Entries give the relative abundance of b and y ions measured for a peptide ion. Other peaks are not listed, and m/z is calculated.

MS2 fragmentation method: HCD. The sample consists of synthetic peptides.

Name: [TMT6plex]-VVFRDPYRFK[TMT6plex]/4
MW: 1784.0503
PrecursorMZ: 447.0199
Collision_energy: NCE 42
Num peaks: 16
329.239 609 b1
340.226 40 y3++
366.242 190 b4++
376.276 410 y1
421.578 30 b8+++
421.758 80 y4++
423.755 729 b5++
428.307 569 b2
470.284 999 y5++
472.282 110 b6++
486.280 10 y9+++
523.344 320 y2
527.798 40 y6++
553.813 50 b7++
575.375 140 b3
728.917 20 y9++

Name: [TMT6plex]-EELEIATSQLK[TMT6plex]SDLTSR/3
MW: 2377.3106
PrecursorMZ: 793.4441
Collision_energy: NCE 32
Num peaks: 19
175.119 272 y1
359.213 272 b1
476.283 999 y4
488.255 272 b2
601.339 91 b3
678.342 91 y6
682.391 91 y10++
730.382 363 b4
732.915 91 y11++
768.433 182 y12++
824.975 272 y13++
843.466 182 b5
850.995 182 b11++
889.497 91 y14++
914.503 182 b6
946.039 182 y15++
952.025 908 b13++
1010.560 182 y16++
1102.583 182 b8

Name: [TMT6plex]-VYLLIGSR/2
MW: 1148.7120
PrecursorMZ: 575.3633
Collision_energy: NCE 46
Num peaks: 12
175.119 649 y1
262.151 70 y2
319.172 160 y3
329.239 559 b1
432.257 120 y4
492.302 979 b2
545.341 130 y5
605.386 999 b3
658.425 100 y6
718.470 360 b4
821.488 180 y7
831.554 20 b5

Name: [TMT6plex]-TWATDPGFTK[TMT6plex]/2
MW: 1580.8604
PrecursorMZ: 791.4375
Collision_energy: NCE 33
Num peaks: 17
331.218 240 b1
376.276 170 y1
477.323 90 y2
517.297 90 b2
588.334 90 b3
624.392 30 y3
681.413 40 y4
689.382 60 b4
778.466 999 y5
804.409 759 b5
893.493 50 y6
958.483 20 b7
994.541 70 y7
1065.578 50 y8
1105.552 20 b8
1206.599 20 b9
1251.657 50 y9

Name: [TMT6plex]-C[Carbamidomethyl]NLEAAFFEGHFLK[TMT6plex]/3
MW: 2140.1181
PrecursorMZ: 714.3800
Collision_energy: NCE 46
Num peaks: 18
376.276 729 y1
387.247 40 y4++
390.201 210 b1
489.360 679 y2
504.244 589 b2
617.328 450 b3
636.428 559 y3
746.370 999 b4
773.487 60 y4
817.408 869 b5
830.509 80 y5
888.445 669 b6
959.551 40 y6
1035.513 170 b7
1182.582 30 b8
1253.688 10 y8
1311.624 30 b9
1368.646 20 b10

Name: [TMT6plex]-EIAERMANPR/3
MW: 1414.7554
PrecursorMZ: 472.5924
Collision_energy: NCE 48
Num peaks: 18
175.119 829 y1
229.130 30 y4++
272.172 430 y2
359.213 999 b1
372.700 90 y6++
386.215 90 y3
414.742 270 b5++
457.252 360 y4
472.297 639 b2
472.740 30 y8++
480.263 60 b6++
515.781 40 b7++
529.282 100 y9++
543.334 370 b3
572.803 120 b8++
588.292 280 y5
672.377 150 b4
944.473 20 y8

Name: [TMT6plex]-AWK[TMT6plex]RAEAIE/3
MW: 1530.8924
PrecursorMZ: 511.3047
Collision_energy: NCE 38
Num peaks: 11
148.060 999 y1
261.145 423 y2
301.207 346 b1
422.776 500 b3++
487.287 115 b2
500.826 77 b4++
523.314 269 y7++
600.866 999 b6++
616.353 423 y8++
636.385 653 b7++
692.927 154 b8++

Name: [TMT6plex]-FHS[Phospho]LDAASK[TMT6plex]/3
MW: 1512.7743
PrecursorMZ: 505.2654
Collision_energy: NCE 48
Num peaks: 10
257.652 480 b2++
341.152 110 b3++
376.276 529 y1
377.239 999 b1
455.207 40 b5++
463.308 839 y2
514.298 300 b2
534.345 380 y3
605.382 220 y4
720.409 70 y5

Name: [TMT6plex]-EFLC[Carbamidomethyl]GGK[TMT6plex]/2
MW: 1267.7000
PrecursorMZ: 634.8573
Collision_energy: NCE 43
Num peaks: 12
359.213 999 b1
376.276 160 y1
433.297 170 y2
490.319 340 y3
506.281 619 b2
619.365 210 b3
650.349 330 y4
763.433 130 y5
779.396 100 b4
836.417 50 b5
893.439 30 b6
910.502 120 y6

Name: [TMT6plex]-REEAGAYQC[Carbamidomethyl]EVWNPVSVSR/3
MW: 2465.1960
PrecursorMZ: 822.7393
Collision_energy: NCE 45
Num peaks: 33
175.119 519 y1
193.639 30 b1++
258.161 80 b2++
262.151 190 y2
322.682 170 b3++
358.200 50 b4++
361.219 100 y3
386.271 160 b1
386.711 260 b5++
422.230 340 b6++
448.251 380 y4
503.761 260 b7++
515.314 90 b2
547.320 180 y5
567.791 490 b8++
644.373 999 y6
647.806 140 b9++
666.822 70 y11++
712.327 180 b10++
715.394 60 b4
758.416 390 y7
761.862 30 b11++
772.415 280 b5
843.452 450 b6
944.495 410 y8
1006.516 320 b7
1043.563 150 y9
1134.574 170 b8
1172.606 60 y10
1294.605 10 b9
1332.636 60 y11
1423.647 110 b10
1460.695 20 y12

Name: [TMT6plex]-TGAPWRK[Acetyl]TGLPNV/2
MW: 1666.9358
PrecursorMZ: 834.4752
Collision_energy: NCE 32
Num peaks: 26
232.129 120 y2
329.182 999 y3
331.218 160 b1
388.239 80 b2
442.266 50 y4
449.758 40 b6++
459.276 350 b3
499.287 10 y5
534.811 40 b7++
556.329 10 b4
585.335 70 b8++
605.341 40 y10++
613.846 170 b9++
670.388 629 b10++
718.914 100 b11++
742.409 30 b5
775.936 340 b12++
898.510 40 b6
926.542 20 y8
1068.615 10 b7
1169.663 20 b8
1209.674 180 y10
1226.684 30 b9
1280.711 20 y11
1337.732 70 y12
1339.768 280 b10

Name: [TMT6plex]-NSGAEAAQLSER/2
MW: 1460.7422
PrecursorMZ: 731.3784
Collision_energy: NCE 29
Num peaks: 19
175.119 999 y1
344.213 529 b1
391.194 100 y3
431.245 330 b2
504.278 90 y4
559.304 230 b4
688.346 639 b5
703.373 80 y6
759.383 360 b6
774.410 639 y7
830.421 310 b7
903.453 260 y8
958.479 430 b8
974.490 90 y9
1031.512 330 y10
1071.563 270 b9
1118.544 549 y11
1158.595 270 b10
1287.638 779 b11

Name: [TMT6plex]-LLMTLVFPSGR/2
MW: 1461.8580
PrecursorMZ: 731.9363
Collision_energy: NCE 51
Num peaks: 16
175.119 360 y1
232.140 110 y2
319.172 30 y3
343.254 999 b1
416.225 300 y4
456.338 859 b2
563.294 160 y5
587.379 729 b3
662.362 60 y6
688.427 799 b4
775.446 50 y7
801.511 160 b5
876.494 40 y8
900.579 20 b6
1007.534 40 y9
1120.618 20 y10